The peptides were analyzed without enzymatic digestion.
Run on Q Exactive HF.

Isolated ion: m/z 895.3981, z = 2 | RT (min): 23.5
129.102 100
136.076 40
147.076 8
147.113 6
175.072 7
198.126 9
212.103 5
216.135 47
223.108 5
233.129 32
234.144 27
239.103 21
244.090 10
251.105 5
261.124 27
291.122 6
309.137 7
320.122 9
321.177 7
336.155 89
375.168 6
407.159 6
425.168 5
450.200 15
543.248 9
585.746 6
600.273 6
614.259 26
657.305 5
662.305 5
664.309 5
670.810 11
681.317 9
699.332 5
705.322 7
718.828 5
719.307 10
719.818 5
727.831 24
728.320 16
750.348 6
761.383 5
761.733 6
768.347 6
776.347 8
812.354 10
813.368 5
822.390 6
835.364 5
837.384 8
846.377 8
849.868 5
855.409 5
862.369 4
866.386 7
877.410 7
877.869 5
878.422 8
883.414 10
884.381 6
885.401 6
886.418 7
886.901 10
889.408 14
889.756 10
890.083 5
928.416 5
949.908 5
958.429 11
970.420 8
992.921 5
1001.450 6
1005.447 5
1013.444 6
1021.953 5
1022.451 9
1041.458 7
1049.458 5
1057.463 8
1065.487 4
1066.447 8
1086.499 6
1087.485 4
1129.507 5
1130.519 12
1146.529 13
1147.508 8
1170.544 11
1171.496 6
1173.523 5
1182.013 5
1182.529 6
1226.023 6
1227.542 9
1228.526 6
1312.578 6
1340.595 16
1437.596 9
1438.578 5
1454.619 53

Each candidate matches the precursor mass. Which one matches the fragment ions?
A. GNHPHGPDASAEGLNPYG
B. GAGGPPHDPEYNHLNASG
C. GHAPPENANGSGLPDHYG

GNHPHGPDASAEGLNPYG (A).

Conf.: high
Peaks accounted for: [(136.076, "Y immonium"), (239.103, "y2"), (291.122, "b3-H2O"), (336.155, "y3"), (375.168, "int(NPY)"), (450.200, "y4"), (543.248, "b5"), (585.746, "b12(2+)"), (600.273, "b6"), (614.259, "b13(2+)"), (670.810, "b14(2+)"), (718.828, "b15-H2O(2+)"), (719.307, "b15-NH3(2+)"), (727.831, "b15(2+)"), (776.347, "b16(2+)"), (812.354, "b8"), (886.901, "precursor-NH3(2+)"), (889.408, "y9-H2O"), (970.420, "b10"), (1041.458, "b11"), (1173.523, "y12-NH3"), (1340.595, "b14"), (1437.596, "b15-NH3"), (1454.619, "b15")]